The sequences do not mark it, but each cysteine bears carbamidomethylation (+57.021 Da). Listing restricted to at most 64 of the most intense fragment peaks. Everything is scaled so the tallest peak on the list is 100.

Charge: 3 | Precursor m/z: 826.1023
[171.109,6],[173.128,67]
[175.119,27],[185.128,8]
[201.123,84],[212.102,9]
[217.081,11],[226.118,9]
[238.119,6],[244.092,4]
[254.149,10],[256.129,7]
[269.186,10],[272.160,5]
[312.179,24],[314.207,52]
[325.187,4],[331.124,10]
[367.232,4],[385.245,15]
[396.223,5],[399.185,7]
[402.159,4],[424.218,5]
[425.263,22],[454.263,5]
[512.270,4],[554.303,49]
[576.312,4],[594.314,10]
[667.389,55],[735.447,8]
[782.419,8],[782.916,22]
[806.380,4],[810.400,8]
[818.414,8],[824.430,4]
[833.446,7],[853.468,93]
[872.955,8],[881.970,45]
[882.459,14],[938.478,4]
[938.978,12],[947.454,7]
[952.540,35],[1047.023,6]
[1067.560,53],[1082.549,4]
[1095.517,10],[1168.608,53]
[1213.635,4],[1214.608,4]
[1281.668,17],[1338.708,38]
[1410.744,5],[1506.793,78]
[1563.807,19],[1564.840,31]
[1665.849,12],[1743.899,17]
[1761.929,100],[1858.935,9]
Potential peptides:
#1 SLLASENPTGPAGLTDVWIEIHR, probability 99%
Elemental formula: C110H174N30O35
Calculated mass: 2475.2758 Da
Share of listed intensity explained: 79%
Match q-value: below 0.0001
Order not fixed by the main ion series: S1-L2, S5-E6, P8-T9, P11-A12, G13-L14
Peak annotations: a2 at 173.13 | y1 at 175.12 | int(LA) at 185.13 | b2 at 201.12 | int(NP) at 212.10 | int(SE) at 217.08 | int(GPA) at 226.12 | int(PTG-H2O) at 238.12 | int(EN) at 244.09 | int(LAS-H2O) at 254.15 | int(PTG) at 256.13 | int(LAS) at 272.16 | y2 at 312.18 | b3 at 314.21 | y5-H2O(2+) at 325.19 | int(SEN) at 331.12 | b4-H2O at 367.23 | b4 at 385.25 | int(ASEN) at 402.16 | int(PTGPA) at 424.22 | y3 at 425.26 | b5-H2O at 454.26 | y4 at 554.30 | y5 at 667.39 | y14(2+) at 782.42 | y15-NH3(2+) at 824.43 | y6 at 853.47 | y16-NH3(2+) at 872.96 | y17(2+) at 938.48 | y7 at 952.54 | y8 at 1067.56 | y9 at 1168.61 | y11 at 1338.71 | y13 at 1506.79 | y14 at 1563.81 | y16-H2O at 1743.90 | y16 at 1761.93 | y17-NH3 at 1858.94

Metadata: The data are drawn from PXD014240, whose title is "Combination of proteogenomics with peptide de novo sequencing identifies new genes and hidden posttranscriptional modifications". This sample is of Sordaria macrospora origin. Cleavage enzyme: trypsin.